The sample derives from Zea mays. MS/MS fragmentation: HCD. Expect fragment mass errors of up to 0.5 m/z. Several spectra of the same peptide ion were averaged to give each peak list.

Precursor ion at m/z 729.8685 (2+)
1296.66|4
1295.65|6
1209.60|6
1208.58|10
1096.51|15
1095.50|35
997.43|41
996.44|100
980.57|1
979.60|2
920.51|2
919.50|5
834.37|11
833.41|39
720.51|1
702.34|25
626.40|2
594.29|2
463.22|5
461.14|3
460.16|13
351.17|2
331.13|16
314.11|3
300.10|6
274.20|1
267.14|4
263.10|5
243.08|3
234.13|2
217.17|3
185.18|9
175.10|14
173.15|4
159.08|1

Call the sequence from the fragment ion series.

Precursor: m/z 729.8685; charge: 2+; neutral mass: 1457.722 Da.

y series, reading in from the C-terminus, initial value water plus a proton (19.018):
y1 175.10: +156.08 = R
y2 274.20: +99.10 = V
y3 331.13: +56.93 = G
y4 460.16: +129.03 = E
y6 702.34: +242.18 = a gap that may be E + L/I, or K/Q + N (this step gives no order)
y7 833.41: +131.07 = M
y8 996.44: +163.03 = Y
y9 1095.50: +99.06 = V
y10 1208.58: +113.08 = L/I
y11 1295.65: +87.07 = S
Intact peptide (MH+) less the final y ion: 163.08 = Y

Together the steps give YSLVYM<242.18>EGVR, with each open stretch written as its mass. Read L as L or I.

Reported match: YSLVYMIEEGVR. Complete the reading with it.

- IE: calculated 242.127, observed 242.18
Peptide mass: 1457.722 Da (calculated).

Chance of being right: 99%
Fragment annotation:
175.10	y1
274.20	y2
331.13	y3
460.16	y4
702.34	y6
833.41	y7
996.44	y8
1095.50	y9
1208.58	y10
1295.65	y11
463.22	b4
314.11	y3-NH3
461.14	y4 13C
834.37	y7 13C
997.43	y8 13C
1096.51	y9 13C
1209.60	y10 13C
1296.66	y11 13C